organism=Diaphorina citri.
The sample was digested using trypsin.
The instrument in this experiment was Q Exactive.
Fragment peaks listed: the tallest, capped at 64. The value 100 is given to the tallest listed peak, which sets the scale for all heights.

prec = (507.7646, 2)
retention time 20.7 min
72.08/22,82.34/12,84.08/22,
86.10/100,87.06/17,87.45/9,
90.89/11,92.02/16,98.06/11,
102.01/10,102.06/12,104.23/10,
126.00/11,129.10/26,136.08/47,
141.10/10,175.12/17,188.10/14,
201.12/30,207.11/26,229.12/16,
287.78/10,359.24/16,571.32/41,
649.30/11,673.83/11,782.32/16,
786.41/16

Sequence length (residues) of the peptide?
Residues: 9.

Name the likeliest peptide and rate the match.
LDNTPDLAR
ID confidence: 98%
Alternative assignments: nothing close

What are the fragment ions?
  86.10 immonium L/I
  571.32 y5
  201.12 a2
  175.12 y1
  87.06 immonium N
  229.12 b2
  359.24 y3
  786.41 y7

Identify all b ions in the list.
b2.

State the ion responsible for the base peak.
Identity of m/z 86.10: immonium L/I - the immonium ion of leucine or isoleucine.

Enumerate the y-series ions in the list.
y1, y3, y5 and y7.